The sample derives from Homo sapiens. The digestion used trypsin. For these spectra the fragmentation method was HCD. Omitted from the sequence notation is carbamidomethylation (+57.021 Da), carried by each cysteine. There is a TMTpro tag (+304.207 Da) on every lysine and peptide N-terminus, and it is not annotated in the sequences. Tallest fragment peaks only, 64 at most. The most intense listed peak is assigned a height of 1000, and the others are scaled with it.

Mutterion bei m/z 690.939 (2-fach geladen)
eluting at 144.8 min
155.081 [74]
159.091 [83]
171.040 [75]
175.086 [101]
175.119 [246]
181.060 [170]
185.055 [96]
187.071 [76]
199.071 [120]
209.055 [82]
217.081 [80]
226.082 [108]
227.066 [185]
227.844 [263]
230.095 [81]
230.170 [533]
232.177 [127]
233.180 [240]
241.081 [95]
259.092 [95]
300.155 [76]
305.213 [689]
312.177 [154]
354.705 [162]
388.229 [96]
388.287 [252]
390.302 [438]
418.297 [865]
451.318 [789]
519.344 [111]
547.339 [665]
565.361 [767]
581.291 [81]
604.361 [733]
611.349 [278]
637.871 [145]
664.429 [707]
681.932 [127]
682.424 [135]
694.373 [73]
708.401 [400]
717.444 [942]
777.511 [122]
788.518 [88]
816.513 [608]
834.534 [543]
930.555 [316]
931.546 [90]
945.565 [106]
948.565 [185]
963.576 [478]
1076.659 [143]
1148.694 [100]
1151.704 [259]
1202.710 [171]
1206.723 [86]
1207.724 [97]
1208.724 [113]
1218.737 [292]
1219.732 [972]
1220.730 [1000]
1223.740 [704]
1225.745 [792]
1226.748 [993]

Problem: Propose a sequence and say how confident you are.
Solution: LEGIVNK - 0.99

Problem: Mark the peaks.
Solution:
m/z 187.071: internal-EG
m/z 300.155: internal-EGI
m/z 305.213: intact tag
m/z 390.302: a1
m/z 418.297: b1
m/z 451.318: y1
m/z 519.344: a2
m/z 547.339: b2
m/z 565.361: y2
m/z 604.361: b3
m/z 664.429: y3
m/z 681.932: p-H2O^2
m/z 682.424: p-NH3^2
m/z 717.444: b4
m/z 777.511: y4
m/z 788.518: a5
m/z 816.513: b5
m/z 834.534: y5
m/z 930.555: b6
m/z 945.565: y6-H2O
m/z 963.576: y6

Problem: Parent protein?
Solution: 26S proteasome non-ATPase regulatory subunit 1 (PSMD1, Q99460), residues 130 to 136.

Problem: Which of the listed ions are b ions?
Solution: b1, b2, b3, b4, b5 and b6.